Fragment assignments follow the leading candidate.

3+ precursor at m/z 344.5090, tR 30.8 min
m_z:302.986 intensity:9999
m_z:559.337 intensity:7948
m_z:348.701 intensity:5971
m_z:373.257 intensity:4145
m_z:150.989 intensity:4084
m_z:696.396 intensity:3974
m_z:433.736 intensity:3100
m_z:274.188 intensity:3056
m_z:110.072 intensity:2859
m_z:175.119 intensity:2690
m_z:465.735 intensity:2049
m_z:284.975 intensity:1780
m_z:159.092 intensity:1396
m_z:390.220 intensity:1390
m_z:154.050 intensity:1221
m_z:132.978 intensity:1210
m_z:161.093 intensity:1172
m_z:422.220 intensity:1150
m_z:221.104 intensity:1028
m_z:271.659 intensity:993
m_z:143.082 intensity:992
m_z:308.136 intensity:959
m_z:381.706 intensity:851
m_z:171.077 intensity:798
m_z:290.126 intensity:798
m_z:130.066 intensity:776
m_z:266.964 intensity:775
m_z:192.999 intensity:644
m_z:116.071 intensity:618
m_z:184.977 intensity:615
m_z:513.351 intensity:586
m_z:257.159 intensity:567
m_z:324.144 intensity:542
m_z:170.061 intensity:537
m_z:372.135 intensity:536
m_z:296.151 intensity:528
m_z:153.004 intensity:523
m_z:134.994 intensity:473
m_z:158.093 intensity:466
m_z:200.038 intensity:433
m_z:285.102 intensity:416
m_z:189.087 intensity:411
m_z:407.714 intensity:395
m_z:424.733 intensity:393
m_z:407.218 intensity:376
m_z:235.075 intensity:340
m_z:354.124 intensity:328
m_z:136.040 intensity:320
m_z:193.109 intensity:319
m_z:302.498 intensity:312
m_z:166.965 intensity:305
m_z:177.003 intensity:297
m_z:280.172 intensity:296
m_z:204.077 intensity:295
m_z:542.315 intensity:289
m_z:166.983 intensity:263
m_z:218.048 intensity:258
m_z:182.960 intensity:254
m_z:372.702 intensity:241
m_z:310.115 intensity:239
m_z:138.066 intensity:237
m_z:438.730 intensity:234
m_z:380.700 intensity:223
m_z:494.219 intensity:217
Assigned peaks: y(1) (175.119), y(2) (274.188), y(3) (373.257), y(4) (559.337), y(4)^2 (280.172), y(5) (696.396), y(5)^2 (348.701), y(6)^2 (422.220), y(7)^2 (465.735), b(2) (189.087), y(1)-NH3 (158.093), y(2)-NH3 (257.159), y(4)-NH3 (542.315), y(4)-NH3^2 (271.659), y(6)-CH4SO^2 (390.220), y(7)-CH4SO^2 (433.736), b(2)-H2O (171.077), a(2) (161.093), internal SM[+15.9949] (235.075), internal M[+15.9949]H (285.102), internal HW-CO (296.151), internal HW (324.144), internal SM[+15.9949]H-H2O (354.124), internal SM[+15.9949]H (372.135), imm H (110.072), imm W (159.092)
Putative peptide: TSM[+15.9949]HWVVR
P(correct): 0.99
Could also be: none
Chemical formula: C45H70N14O12S
Taxon: Homo sapiens
Observed mass: 1030.505 Da
Residues whose order the peaks leave open: none

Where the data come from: Organism of origin: Homo sapiens. The protease used was trypsin. Fragment ions were generated by HCD.